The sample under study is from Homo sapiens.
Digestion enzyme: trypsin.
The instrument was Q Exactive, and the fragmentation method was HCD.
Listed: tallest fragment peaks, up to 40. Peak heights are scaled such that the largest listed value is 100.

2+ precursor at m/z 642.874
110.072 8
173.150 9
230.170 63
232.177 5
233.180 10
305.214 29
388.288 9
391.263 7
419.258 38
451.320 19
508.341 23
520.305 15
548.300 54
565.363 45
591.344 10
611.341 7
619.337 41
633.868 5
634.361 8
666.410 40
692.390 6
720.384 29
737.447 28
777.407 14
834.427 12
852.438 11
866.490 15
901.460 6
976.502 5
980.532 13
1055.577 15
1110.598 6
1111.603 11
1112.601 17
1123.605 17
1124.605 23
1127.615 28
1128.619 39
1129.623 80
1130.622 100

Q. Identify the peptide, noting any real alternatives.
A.
1) [+304.2071]-NEATGGK[+304.2071] | 99%

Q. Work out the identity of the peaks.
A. y1 = 451.320; y2 = 508.341; y3 = 565.363; y4 = 666.410; y5 = 737.447; y6 = 866.490; b1 = 419.258; b2 = 548.300; b3 = 619.337; b4 = 720.384; b5 = 777.407; b6 = 834.427; a1 = 391.263; a2 = 520.305; a3 = 591.344; a4 = 692.390; prec-H2O^2+ = 633.868; prec-NH3^2+ = 634.361; tag ion = 305.214

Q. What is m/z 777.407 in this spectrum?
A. m/z 777.407 is identified as b5, representing the first 5 residues (NEATG), charge 1+.